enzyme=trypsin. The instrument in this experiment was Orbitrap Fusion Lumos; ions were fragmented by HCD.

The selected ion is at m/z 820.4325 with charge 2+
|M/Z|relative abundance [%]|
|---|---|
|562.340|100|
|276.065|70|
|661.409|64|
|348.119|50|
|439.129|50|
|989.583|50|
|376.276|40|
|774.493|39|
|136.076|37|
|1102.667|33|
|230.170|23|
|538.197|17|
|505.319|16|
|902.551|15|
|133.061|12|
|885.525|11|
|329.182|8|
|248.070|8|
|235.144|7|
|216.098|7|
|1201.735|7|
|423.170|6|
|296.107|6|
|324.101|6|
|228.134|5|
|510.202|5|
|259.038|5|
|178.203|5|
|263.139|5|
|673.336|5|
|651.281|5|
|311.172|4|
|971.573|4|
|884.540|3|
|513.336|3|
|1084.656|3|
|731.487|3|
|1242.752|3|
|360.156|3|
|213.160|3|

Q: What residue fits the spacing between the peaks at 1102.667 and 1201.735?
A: The spacing comes out at 99.068. That corresponds to valine (V), residue mass 99.068.

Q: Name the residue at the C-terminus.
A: Residue: lysine (K).

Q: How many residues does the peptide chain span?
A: 12 amino acid residues.

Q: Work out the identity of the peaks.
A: 376.276 y1+, 505.319 y2+, 562.340 y3+, 661.409 y4+, 774.493 y5+, 902.551 y6+, 989.583 y7+, 1102.667 y8+, 1201.735 y9+, 276.065 b2+, 439.129 b3+, 538.197 b4+, 651.281 b5+, 884.540 y6-H2O+, 885.525 y6-NH3+, 971.573 y7-H2O+, 1084.656 y8-H2O+, 248.070 a2+, 510.202 a4+, 213.160 VL internal, 216.098 SQ internal, 235.144 YV-CO internal, 263.139 YV internal, 296.107 C[Carbamidomethyl]Y-CO internal, 311.172 LSQ-H2O internal, 324.101 C[Carbamidomethyl]Y internal, 329.182 LSQ internal, 423.170 C[Carbamidomethyl]YV internal, 136.076 immonium Y, 230.170 intact tag

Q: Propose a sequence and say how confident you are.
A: DC[Carbamidomethyl]YVLSQLVGEK[TMT6plex] (confident, 99%)

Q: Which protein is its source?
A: Arsenite methyltransferase (As3mt, Q91WU5), residues 85 to 96.

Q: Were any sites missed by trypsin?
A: Missed sites: 0.

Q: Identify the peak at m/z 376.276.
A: The m/z 376.276 peak is y1+, meaning the last residue (K), charge 1+.